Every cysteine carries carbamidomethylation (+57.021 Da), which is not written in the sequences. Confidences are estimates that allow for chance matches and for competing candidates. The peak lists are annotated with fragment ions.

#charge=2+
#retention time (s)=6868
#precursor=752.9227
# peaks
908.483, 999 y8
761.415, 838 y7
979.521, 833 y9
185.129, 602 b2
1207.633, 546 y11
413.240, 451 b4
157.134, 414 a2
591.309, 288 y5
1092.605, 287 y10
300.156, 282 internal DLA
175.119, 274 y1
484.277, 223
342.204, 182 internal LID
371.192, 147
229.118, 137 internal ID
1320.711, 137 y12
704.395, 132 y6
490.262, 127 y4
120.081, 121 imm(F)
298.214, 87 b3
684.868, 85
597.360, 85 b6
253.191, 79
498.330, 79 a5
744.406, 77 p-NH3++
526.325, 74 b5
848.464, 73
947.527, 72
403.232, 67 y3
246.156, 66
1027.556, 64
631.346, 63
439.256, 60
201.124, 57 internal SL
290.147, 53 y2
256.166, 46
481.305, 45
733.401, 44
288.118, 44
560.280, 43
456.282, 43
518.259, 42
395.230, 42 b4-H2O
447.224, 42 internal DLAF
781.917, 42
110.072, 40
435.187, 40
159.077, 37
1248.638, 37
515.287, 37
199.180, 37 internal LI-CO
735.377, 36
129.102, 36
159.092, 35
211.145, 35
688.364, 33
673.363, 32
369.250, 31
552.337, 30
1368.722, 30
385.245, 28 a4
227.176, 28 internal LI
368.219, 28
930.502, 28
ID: ALIDLAFGITSLDR
Assignment confidence: confident, 99%
Modifications: none; Formula: C68H113N17O21; Intensity explained: 80%; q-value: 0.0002
Probable co-eluting peptide: SAEFIFPPPPFPSVAIAQDAR (3+, m/z 753.06): b2 at 159.077, y2 at 246.156, b3 at 288.118, b4 at 435.187, y5 at 560.280, y6 at 673.363, y9 at 930.502, y10 at 1027.556, y13 at 1368.722

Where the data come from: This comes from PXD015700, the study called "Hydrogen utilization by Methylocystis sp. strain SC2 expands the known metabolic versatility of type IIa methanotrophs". Origin (species): Methylocystis hydrogenophila. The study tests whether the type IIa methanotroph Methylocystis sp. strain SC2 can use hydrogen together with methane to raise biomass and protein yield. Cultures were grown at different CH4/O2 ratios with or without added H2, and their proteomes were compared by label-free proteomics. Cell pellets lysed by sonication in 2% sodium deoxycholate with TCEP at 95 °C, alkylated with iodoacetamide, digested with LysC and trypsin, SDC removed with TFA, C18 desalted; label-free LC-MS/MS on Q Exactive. Sample details: strain: SC2; material: cells. The digest was prepared with trypsin. Source instrument: Q Exactive.